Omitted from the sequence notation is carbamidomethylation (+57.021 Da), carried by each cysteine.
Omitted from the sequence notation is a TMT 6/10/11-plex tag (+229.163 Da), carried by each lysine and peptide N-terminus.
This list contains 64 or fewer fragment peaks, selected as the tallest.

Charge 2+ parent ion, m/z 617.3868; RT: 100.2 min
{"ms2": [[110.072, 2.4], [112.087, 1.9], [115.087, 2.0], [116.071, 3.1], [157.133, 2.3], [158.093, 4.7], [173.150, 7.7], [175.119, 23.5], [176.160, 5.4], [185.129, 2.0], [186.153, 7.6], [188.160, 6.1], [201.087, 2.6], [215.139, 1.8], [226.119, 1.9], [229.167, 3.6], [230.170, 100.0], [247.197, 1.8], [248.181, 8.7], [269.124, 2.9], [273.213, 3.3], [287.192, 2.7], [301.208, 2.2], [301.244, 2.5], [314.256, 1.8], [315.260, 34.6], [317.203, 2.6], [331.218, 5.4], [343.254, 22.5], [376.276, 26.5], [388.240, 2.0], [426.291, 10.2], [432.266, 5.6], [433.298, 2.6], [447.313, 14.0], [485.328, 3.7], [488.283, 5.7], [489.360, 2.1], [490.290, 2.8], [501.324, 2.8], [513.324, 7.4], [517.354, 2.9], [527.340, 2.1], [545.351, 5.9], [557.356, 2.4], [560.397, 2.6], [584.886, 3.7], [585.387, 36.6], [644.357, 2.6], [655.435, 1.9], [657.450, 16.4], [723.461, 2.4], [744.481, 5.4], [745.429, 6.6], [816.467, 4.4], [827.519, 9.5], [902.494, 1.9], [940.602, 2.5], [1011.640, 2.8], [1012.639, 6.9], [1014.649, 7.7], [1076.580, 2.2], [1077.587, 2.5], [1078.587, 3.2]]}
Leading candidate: IM[Oxidation]SPLAK, probability 0.99
Modifications: oxidation on M2; Formula: C50[13C]8H102N10[15N]2O14S; Mass error: +1.8 ppm; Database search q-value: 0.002; Order not shown by the fragments: none
What each peak is: whole tag (230.170) | a1 (315.260) | b1 (343.254) | y1 (376.276) | b2-CH4SO (426.291) | y2 (447.313) | b2 (490.290) | b3-CH4SO (513.324) | y3 (560.397) | precursor-CH4SO(2+) (585.387) | y4 (657.450) | b5-CH4SO (723.461) | y5 (744.481) | y6-CH4SO (827.519)

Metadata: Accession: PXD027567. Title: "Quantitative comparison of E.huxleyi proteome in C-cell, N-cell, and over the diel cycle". The sample under study is from Emiliania huxleyi. Proteolytic enzyme: trypsin. Instrument: Q Exactive HF; fragmentation: HCD.